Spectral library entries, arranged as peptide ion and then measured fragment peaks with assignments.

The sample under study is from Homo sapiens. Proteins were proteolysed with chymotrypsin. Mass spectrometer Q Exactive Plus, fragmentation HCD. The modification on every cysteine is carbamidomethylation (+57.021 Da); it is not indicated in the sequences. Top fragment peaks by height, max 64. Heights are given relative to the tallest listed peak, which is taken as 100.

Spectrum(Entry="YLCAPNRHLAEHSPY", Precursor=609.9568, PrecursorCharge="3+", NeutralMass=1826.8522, mz=[136.075, 279.133, 249.159, 776.358, 767.353, 637.295, 110.071, 210.025, 129.102, 277.154, 366.166, 133.043, 593.783, 660.825, 628.290, 687.338, 188.070, 696.343, 797.942, 182.081, 1049.493, 355.069, 651.819, 775.366, 755.398, 718.356, 437.182, 101.071, 766.867, 717.854, 242.149, 766.365, 412.256, 832.898, 604.289, 579.779, 185.092, 225.098, 823.892, 204.080, 1325.650, 1273.587, 732.352, 753.361, 166.086, 731.851, 120.081, 425.173, 663.827, 1186.552, 663.318, 849.408, 685.818, 485.212, 920.450, 614.789, 521.765, 741.406, 157.097, 752.851, 205.097, 503.224, 346.176, 761.864], intensity=[100, 79, 76, 31, 27, 21, 21, 20, 20, 17, 14, 13, 12, 12, 11, 10, 10, 10, 9, 9, 9, 9, 8, 8, 8, 7, 7, 7, 7, 7, 7, 7, 7, 7, 7, 7, 7, 6, 6, 6, 6, 6, 6, 5, 5, 5, 5, 5, 5, 5, 5, 5, 5, 5, 4, 4, 4, 4, 4, 4, 4, 4, 4, 4], ann=["imm(Y)", "y2", "a2", "y13^2", "y13-H2O^2", "", "imm(H)", "", "", "b2", "y3", "imm(C(cam))", "", "y11^2", "", "y12-H2O^2", "", "y12^2", "", "y1", "", "", "y11-H2O^2", "b13^2", "", "", "b3", "", "b13-H2O^2 M+1", "", "", "b13-H2O^2", "", "y14^2", "", "", "int. SP", "int. HS", "b14^2", "", "b11", "", "b12^2 M+1", "", "", "b12^2", "", "", "", "", "b11^2", "", "", "y4-H2O", "", "", "", "", "int. SP-CO", "", "", "y4", "", ""])
P(correct): 99%

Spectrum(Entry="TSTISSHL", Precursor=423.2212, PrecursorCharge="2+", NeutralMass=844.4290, mz=[443.224, 161.092, 110.071, 657.356, 269.160, 189.087, 556.307, 320.176, 620.358, 354.687, 225.098, 187.144, 143.081, 116.071, 356.192, 272.123, 413.722, 707.390, 744.387, 312.129, 171.076, 708.375, 425.214, 526.261, 211.009, 129.102, 136.075, 251.150, 619.355, 182.081, 197.103, 169.133, 717.375, 392.201, 508.243, 215.139, 210.025, 254.113, 157.133, 498.268, 596.304, 298.655, 310.176, 645.343, 639.350, 145.061, 188.070, 228.097, 338.181, 543.313, 405.211, 197.128, 238.154, 544.270, 132.102, 249.159, 407.204, 294.119, 165.054, 156.076, 147.113, 397.219, 706.382, 538.294], intensity=[100, 99, 95, 65, 64, 55, 47, 41, 41, 38, 38, 30, 30, 27, 24, 23, 22, 21, 19, 19, 18, 17, 16, 14, 14, 14, 14, 14, 13, 11, 10, 10, 10, 10, 9, 9, 9, 9, 9, 9, 8, 8, 8, 8, 8, 7, 7, 7, 7, 6, 6, 6, 6, 6, 6, 6, 6, 6, 6, 6, 5, 5, 5, 5], ann=["y4", "a2", "imm(H)", "y6", "y2", "b2", "y5", "y6-H2O^2", "", "", "int. SH", "int. TI-CO", "", "", "y3", "b3-H2O", "", "", "y7", "int. SSH", "b2-H2O", "", "y4-H2O", "", "", "", "", "y2-H2O", "", "", "int. SH-CO", "", "", "", "", "int. TI", "", "", "", "", "", "", "", "", "y6-H2O", "", "", "", "y3-H2O", "", "", "int. TI-H2O", "", "", "y1", "", "", "int. SSH-H2O", "", "", "", "", "", "y5-H2O"])
P(correct): 99%